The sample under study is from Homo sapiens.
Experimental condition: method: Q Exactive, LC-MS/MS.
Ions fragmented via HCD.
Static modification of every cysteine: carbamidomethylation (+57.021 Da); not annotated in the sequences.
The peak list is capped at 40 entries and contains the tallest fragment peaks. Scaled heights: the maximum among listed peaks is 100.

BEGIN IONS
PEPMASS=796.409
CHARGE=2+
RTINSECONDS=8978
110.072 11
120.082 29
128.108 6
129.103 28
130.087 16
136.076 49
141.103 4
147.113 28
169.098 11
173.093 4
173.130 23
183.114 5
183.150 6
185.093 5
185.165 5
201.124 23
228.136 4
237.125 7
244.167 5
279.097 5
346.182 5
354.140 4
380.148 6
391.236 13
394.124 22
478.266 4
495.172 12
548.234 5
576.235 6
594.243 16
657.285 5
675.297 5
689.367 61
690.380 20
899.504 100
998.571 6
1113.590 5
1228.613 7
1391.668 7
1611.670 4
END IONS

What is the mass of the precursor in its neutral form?
Subtract 1.00728 from the m/z and multiply the result by 2: 1590.803 Da.

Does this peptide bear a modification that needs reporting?
The answer is no.

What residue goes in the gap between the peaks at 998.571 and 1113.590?
Delta = 115.019; match: aspartate (D) (residue mass 115.027).

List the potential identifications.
{"VTYDDVPIPNSPFK": "confident, 99%"}

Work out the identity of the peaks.
899.504 y8, 689.367 y6, 136.076 imm(Y), 120.082 imm(F), 147.113 y1, 129.103 y1-H2O, 173.130 a2, 201.124 b2, 394.124 int YDD, 130.087 y1-NH3, 594.243 b5, 391.236 y3, 495.172 int TYDD, 1391.668 y12, 1228.613 y11, 998.571 y9, 576.235 b5-H2O, 380.148 int TYD, 279.097 int YD, 675.297 b6-H2O, 1113.590 y10, 346.182 b3-H2O, 183.114 b2-H2O, 185.093 int SP, 478.266 y4